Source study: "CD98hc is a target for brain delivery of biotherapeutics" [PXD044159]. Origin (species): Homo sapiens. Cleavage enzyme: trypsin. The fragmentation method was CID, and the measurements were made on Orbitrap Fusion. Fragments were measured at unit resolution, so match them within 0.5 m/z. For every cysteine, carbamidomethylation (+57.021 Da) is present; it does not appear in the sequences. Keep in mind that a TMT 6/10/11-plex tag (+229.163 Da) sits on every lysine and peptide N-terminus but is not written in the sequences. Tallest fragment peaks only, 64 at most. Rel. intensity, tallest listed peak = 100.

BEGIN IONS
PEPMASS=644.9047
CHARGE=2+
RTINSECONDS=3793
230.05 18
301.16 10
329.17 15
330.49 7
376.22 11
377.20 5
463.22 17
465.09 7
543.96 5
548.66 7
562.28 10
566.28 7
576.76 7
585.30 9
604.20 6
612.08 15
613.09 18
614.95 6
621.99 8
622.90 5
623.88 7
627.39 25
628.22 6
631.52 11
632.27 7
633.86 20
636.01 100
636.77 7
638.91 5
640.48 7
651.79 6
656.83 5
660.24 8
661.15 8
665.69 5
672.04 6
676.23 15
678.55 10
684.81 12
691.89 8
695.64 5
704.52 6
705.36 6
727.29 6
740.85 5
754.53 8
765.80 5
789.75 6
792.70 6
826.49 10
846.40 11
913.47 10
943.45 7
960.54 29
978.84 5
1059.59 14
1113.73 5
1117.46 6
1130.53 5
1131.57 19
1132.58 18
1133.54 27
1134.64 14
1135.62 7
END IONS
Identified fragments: 301.16 a1 | 329.17 b1 | 376.22 y1 | 463.22 y2 | 562.28 y3 | 585.30 a4 | 636.01 prec-H2O++ | 676.23 y4 | 727.29 b5 | 826.49 b6 | 846.40 y6 | 913.47 b7 | 943.45 y7-NH3 | 960.54 y7
Candidate sequences: {"VNGINVSK": "very high, 99%"}
Formula: C51[13C]8H103N13[15N]2O16; Theoretical neutral mass: 1287.7916 Da; Precursor error: +2.5 ppm; Share of listed intensity explained: 37%; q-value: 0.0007; Protein's organism: Homo sapiens; Observed mass: 1287.795 Da